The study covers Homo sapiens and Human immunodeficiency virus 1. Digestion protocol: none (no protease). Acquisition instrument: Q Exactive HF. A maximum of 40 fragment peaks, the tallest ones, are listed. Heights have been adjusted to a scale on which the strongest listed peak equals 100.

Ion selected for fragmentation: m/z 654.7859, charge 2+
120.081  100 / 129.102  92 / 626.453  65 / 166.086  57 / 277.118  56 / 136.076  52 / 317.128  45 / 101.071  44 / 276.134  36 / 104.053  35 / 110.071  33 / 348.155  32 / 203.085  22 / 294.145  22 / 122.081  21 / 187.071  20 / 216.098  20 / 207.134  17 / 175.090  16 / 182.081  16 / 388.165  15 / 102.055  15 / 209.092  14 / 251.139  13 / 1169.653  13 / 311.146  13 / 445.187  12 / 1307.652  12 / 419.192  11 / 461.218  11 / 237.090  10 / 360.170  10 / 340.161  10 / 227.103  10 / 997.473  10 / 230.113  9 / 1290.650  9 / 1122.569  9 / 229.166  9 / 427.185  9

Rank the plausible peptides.
1) MANAGPNTNGSQF: 99%

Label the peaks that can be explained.
- y1, 166.086
- y2, 294.145
- b2, 203.085
- b3, 317.128
- b4, 388.165
- b5, 445.187
- y2-H2O, 276.134
- y2-NH3, 277.118
- a2, 175.090
- a4, 360.170
- int NAGP, 340.161
- imm(Q), 101.071
- imm(M), 104.053
- imm(F), 120.081